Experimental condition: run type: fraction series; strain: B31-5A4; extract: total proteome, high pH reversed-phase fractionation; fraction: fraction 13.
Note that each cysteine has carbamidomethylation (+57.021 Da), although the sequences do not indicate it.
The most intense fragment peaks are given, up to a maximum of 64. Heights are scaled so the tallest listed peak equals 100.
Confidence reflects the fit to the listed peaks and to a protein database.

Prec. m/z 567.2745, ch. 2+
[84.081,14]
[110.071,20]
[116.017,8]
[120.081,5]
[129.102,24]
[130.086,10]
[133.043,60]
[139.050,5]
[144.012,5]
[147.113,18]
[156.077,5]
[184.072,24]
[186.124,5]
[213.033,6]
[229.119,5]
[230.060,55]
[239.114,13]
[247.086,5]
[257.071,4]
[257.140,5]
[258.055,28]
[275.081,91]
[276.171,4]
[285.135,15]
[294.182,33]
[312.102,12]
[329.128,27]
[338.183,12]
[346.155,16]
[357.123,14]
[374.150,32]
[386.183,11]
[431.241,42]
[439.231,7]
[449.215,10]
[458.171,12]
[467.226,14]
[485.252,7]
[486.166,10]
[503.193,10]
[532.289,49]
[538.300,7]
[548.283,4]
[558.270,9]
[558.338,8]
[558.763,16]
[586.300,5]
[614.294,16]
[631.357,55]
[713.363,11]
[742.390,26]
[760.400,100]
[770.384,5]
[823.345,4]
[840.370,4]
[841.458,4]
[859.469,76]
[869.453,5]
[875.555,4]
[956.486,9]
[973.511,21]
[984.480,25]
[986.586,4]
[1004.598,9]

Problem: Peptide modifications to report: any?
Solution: No modification to report.

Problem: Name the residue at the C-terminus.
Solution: Lysine, K.

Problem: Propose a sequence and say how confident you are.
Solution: CNVEVTHFK
Est. probability: 99%

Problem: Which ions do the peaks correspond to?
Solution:
y6 760.400
b2 275.081
y7 859.469
a1 133.043
y5 631.357
y4 532.289
y3 431.241
y2 294.182
b3 374.150
b2-NH3 258.055
y6-H2O 742.390
y1-H2O 129.102
y8 973.511
imm. H 110.071
y1 147.113
a3 346.155
p-NH3 2+ 558.763
int HF 285.135
b3-NH3 357.123
imm. K-NH3 84.081
int EVTH 467.226
int TH 239.114
int VTH 338.183
int THF 386.183
b4-NH3 486.166
b4 503.193
y1-NH3 130.086
y8-NH3 956.486
p-H2O 2+ 558.270
int VTHF 485.252
imm. F 120.081
int HF-CO 257.140
int VE 229.119
a2 247.086
b7-NH3 823.345
b2-H2O 257.071
b7 840.370
y2-H2O 276.171
y7-H2O 841.458

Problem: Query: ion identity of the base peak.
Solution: m/z 760.400, ion y6, the last 6 residues (EVTHFK), charge 1+.

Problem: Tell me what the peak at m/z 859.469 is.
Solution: The ion observed at m/z 859.469 is y7. It represents the last 7 residues (VEVTHFK), charge 1+.

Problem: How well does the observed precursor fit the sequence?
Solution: Calculated m/z: 567.2740; error: +0.8 ppm.